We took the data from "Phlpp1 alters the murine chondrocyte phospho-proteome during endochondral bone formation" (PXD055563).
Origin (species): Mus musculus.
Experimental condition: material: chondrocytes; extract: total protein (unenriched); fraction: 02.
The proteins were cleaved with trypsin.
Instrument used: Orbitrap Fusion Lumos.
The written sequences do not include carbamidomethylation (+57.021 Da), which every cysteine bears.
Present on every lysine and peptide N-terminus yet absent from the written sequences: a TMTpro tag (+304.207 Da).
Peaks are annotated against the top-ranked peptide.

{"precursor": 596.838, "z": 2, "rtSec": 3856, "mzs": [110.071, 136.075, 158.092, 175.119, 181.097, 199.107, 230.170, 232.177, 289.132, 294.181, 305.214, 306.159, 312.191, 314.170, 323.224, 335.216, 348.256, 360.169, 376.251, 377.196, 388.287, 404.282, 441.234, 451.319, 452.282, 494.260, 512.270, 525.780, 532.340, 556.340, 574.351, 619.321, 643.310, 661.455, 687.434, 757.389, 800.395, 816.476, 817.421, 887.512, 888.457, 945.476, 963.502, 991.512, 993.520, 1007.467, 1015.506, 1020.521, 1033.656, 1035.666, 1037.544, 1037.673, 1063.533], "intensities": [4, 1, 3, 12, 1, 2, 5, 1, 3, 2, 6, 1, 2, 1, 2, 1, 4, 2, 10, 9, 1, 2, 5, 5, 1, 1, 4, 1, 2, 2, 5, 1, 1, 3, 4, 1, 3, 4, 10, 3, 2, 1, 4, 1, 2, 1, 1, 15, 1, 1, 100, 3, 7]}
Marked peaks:
175.119,y1
306.159,y2
377.196,y3
619.321,y5
817.421,y7
376.251,b1
574.351,b3
687.434,b4
816.476,b5
887.512,b6
158.092,y1-NH3
289.132,y2-NH3
360.169,y3-NH3
800.395,y7-NH3
556.340,b3-H2O
348.256,a1
294.181,PTL-H2O internal
312.191,PTL internal
314.170,LEA internal
441.234,PTLE internal
512.270,PTLEA internal
643.310,PTLEAM internal
305.214,cleaved tag
Putative peptide: APTLEAMR
Chance of being right: 99%
Formula: C45[13C]7H90N12[15N]2O15S
Matched intensity: 36%
Bonds covered: 6 of 7
Protein: Mitogen-activated protein kinase 3 (Mapk3, Q63844)
Taxon: Mus musculus
Observed mass: 1191.661 Da
Order not fixed by the main ion series: P2-T3